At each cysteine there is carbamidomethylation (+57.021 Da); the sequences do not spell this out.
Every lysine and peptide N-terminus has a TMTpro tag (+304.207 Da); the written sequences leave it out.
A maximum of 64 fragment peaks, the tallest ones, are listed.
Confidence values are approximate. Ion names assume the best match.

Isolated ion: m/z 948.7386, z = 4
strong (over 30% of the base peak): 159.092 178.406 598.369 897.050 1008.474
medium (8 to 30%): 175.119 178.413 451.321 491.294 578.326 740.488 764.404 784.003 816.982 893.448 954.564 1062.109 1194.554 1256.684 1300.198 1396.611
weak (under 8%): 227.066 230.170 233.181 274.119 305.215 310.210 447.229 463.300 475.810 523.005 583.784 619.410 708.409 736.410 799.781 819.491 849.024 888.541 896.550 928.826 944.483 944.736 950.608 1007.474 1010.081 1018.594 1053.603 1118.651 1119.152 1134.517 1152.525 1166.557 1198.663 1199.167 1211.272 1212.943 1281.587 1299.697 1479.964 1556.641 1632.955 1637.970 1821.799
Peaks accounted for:
m/z 175.119: y1
m/z 950.608: y5
m/z 475.810: y5^2+
m/z 1479.964: y7
m/z 740.488: y7^2+
m/z 784.003: y8^2+
m/z 523.005: y8^3+
m/z 897.050: y10^2+
m/z 598.369: y10^3+
m/z 954.564: y11^2+
m/z 1018.594: y12^2+
m/z 1062.109: y13^2+
m/z 708.409: y13^3+
m/z 1118.651: y14^2+
m/z 1198.663: y15^2+
m/z 1299.697: y17^2+
m/z 928.826: y18^3+
m/z 491.294: b1
m/z 578.326: b2
m/z 764.404: b3
m/z 893.448: b4
m/z 1008.474: b5
m/z 1194.554: b6
m/z 1281.587: b7
m/z 1396.611: b8
m/z 1556.641: b9
m/z 888.541: y10-17^2+
m/z 1010.081: y12-17^2+
m/z 1053.603: y13-17^2+
m/z 463.300: a1
m/z 736.410: a3
m/z 1166.557: a6
m/z 944.483: prec-17^4+
m/z 274.119: int. SW
m/z 159.092: imm. W
m/z 305.215: intact tag
m/z 944.736: prec-17^4+ 13C
m/z 1119.152: y14^2+ 13C
m/z 1199.167: y15^2+ 13C
m/z 1300.198: y17^2+ 13C
Proposed sequence: WSWEDWSDCLSQDPESPKPKFVR - very strong, 99%
PTMs: only the fixed ones
Molecular formula: C154[13C]21H258N36[15N]6O49S
Calculated mass: 3790.9235 Da
Error: +0.5 ppm
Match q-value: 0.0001
Protein: Nuclear cap-binding protein subunit 1 (NCBP1, Q09161)
Organism: Homo sapiens
Neutral mass: 3790.925 Da

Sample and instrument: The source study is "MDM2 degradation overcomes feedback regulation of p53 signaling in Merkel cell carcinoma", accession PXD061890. Source organism: Homo sapiens. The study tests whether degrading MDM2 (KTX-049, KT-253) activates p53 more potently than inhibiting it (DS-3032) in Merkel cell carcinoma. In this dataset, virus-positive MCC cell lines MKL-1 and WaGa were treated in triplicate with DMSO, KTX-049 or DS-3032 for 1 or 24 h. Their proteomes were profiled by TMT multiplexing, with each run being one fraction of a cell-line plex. Peptides were generated by digestion with trypsin. Spectra from Orbitrap Fusion Lumos, fragmentation method HCD.